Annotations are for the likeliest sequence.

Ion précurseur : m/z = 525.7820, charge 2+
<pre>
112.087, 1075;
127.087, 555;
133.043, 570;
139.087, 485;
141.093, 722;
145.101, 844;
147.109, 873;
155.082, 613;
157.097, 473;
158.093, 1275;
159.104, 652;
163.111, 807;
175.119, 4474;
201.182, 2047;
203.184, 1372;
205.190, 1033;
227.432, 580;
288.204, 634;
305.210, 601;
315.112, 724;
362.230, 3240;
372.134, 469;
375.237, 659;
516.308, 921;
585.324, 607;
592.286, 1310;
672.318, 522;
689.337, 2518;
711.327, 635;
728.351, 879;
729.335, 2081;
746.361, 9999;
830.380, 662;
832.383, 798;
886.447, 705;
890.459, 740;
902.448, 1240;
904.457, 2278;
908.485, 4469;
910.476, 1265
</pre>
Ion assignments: 175.119 = y1 | 288.204 = y2 | 375.237 = y3 | 592.286 = y5 | 689.337 = y6 | 362.230 = b1 | 516.308 = b3 | 158.093 = y1-NH3 | 672.318 = y6-NH3 | 315.112 = internal-PGC[+57.0215] | 112.087 = imm R-NH3 | 133.043 = imm C(cam) | 305.210 = intact tag
Proposed sequence: [+304.2054]-GPGC[+57.0215]SLR, probability 99%
Chemical formula: C36[13C]7H75N14[15N]O13S; Calculated monoisotopic mass: 1049.5595 Da; Precursor error: -9.5 ppm; Backbone bonds with an ion: 6 of 6; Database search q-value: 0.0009; From protein: Exosome complex component RRP46 (EXOSC5, A0A8C2Y3J7); Species: Capra hircus; Precursor neutral mass: 1049.549 Da

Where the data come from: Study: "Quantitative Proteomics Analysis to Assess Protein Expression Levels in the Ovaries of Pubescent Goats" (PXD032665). The sample is from Capra hircus. Conditions of this sample: strain: Anhui white goat; material: ovary; itraq mix: prepubertal and pubertal ovaries. Protease used: trypsin. MS/MS acquired on Q Exactive HF.